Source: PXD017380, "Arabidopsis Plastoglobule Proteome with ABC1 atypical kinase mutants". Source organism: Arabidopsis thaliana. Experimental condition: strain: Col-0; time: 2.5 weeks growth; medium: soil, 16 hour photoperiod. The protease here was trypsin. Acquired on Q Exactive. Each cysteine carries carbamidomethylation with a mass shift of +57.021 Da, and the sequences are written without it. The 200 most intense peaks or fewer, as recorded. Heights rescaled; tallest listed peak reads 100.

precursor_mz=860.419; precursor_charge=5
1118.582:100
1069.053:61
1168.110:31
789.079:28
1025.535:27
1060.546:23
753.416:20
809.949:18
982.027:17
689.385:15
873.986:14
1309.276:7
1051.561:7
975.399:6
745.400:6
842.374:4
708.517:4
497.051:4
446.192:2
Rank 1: EAEDWFNTQTEELNQQVVSSSEQLQSYQAEIIELRR
ID confidence: 90%
Modifications: none
Molecular formula: C184H285N51O68
Explained intensity: 84%
Precursor neutral mass: 4297.059 Da
Residues the ladder does not order: E1-Q16, S21-E22, S26-R36
What each peak is:
689.385 y11^2+
753.416 y12^2+
809.949 y13^2+
873.986 y14^2+
982.027 y16^2+
1025.535 y17^2+
1069.053 y18^2+
1118.582 y19^2+
1168.110 y20^2+
1060.546 y18-NH3^2+
975.399 b8-H2O